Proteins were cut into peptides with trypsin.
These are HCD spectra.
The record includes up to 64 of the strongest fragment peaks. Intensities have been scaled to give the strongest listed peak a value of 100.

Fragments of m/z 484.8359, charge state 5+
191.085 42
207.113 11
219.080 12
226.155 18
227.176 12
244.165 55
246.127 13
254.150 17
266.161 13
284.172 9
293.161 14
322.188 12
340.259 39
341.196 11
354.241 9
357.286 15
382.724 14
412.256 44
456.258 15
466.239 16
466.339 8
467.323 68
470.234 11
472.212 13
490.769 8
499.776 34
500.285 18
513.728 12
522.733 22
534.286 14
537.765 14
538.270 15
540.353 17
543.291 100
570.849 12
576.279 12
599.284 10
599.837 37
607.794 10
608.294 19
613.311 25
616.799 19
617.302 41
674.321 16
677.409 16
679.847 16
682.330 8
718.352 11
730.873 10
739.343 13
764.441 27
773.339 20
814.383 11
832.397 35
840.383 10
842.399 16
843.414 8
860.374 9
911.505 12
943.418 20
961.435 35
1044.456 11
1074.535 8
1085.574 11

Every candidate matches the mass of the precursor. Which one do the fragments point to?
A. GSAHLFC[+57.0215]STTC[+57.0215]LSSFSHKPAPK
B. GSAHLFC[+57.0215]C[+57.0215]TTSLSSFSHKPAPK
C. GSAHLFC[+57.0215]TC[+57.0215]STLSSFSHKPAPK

(A)
Matches (b and y ions) = 17 for A, 15 for B and 15 for C.

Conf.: 99%
Peak annotations:
226.155: y2-H2O
244.165: y2
266.161: int(HK)
322.188: int(AHL)
382.724: y7 2+
412.256: y4
456.258: y8 2+
466.239: b5
472.212: b9-H2O 2+
490.769: y9-H2O 2+
499.776: y9 2+
522.733: b10-H2O 2+
534.286: y10-H2O 2+
540.353: y5
543.291: y10 2+
599.837: y11 2+
613.311: b6
677.409: y6
679.847: y12 2+
764.441: y7
773.339: b7
860.374: b8
911.505: y8
1044.456: b10-H2O
1085.574: y10
Another precursor seems to contribute: SMGTLENTFEGHK [z=3] - b2 219.080, y2 284.172, y3 341.196, y4 470.234, y5 617.302, y6 718.352, y7 832.397, y8 961.435